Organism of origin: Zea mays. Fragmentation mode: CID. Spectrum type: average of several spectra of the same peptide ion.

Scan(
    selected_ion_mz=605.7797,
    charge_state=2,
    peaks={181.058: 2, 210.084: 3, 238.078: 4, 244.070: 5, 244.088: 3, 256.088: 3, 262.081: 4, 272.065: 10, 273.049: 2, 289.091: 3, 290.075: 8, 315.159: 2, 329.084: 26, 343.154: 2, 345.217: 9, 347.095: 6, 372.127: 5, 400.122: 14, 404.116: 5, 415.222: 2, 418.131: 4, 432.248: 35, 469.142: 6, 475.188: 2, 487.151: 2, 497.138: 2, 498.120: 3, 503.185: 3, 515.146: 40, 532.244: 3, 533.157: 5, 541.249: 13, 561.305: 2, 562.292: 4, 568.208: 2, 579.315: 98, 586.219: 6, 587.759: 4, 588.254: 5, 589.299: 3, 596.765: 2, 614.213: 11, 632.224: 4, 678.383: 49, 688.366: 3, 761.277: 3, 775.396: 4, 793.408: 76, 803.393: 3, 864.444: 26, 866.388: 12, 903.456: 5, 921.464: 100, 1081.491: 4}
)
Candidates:
1) EC(cam)GADVFSGLR [near certain]
Calculated mass: 1209.5448 Da
Matched intensity: 88%
Bonds covered: 8 of 10
Marked peaks: {"345.217": "y3", "432.248": "y4", "579.315": "y5", "678.383": "y6", "793.408": "y7", "864.444": "y8", "921.464": "y9", "1081.491": "y10", "541.249": "y10^2", "290.075": "b2", "347.095": "b3", "418.131": "b4", "533.157": "b5", "632.224": "b6", "415.222": "y4-17", "561.305": "y5-18", "562.292": "y5-17", "775.396": "y7-18", "903.456": "y9-18", "532.244": "y10-18^2", "272.065": "b2-18", "329.084": "b3-18", "400.122": "b4-18", "515.146": "b5-18", "614.213": "b6-18", "761.277": "b7-18", "262.081": "a2", "596.765": "prec-18^2", "244.088": "internal GAD", "289.091": "internal C(cam)GA", "343.154": "internal GADV", "404.116": "internal C(cam)GAD"}